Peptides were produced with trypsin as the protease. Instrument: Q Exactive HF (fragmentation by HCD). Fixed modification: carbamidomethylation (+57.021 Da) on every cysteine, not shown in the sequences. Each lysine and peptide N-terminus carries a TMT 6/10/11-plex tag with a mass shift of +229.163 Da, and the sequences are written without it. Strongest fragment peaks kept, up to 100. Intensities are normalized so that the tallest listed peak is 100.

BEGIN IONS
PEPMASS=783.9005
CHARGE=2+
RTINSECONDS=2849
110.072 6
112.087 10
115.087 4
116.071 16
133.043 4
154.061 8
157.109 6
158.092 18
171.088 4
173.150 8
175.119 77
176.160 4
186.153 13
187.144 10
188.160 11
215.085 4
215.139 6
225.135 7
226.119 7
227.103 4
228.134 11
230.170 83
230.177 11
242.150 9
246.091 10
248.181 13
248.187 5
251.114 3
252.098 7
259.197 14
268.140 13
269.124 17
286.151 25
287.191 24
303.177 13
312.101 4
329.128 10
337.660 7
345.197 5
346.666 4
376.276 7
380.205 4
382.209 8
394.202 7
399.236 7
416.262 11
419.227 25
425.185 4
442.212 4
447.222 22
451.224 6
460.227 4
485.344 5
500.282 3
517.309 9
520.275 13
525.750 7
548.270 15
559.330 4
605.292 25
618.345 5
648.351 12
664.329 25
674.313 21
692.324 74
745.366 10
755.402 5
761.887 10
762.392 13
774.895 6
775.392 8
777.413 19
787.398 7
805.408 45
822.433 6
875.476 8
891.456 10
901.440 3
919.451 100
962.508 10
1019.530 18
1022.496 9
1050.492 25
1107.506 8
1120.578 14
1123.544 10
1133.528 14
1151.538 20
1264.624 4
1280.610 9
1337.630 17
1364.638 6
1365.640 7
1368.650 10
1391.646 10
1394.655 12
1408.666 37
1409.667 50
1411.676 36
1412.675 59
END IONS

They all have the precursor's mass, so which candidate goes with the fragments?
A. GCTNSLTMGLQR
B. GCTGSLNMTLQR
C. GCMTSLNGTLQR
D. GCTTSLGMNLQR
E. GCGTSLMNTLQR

B, GCTGSLNMTLQR. b and y ions matched in the spectrum: 11 for A, 21 for B, 11 for C, 11 for D and 17 for E.

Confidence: confident
Peak identities:
  919.451 b7
  230.170 intact tag
  175.119 y1
  692.324 b5
  805.408 b6
  605.292 b4
  286.151 y2-NH3
  1050.492 b8
  419.227 a2
  664.329 a5
  287.191 b1
  447.222 b2
  674.313 b5-H2O
  1151.538 b9
  777.413 a6
  158.092 y1-NH3
  1019.530 y9
  548.270 b3
  1120.578 y10
  259.197 a1
  1133.528 b9-H2O
  520.275 a3
  762.392 y6
  303.177 y2
  648.351 y5
  416.262 y3
  228.134 internal LN
  962.508 y8
  112.087 R-NH3 immonium
  745.366 y6-NH3
  891.456 a7
  1123.544 a9
  187.144 internal TL-CO
  246.091 internal NM
  242.150 internal LQ
  1280.610 y11
  517.309 y4
  1022.496 a8
  775.392 p-NH3^2
  875.476 y7
  787.398 b6-H2O
  399.236 y3-NH3
  215.139 internal TL
  157.109 y1-H2O
  774.895 p-H2O^2
  1264.624 b10
  133.043 C(cam) immonium
  500.282 y4-NH3
  901.440 b7-H2O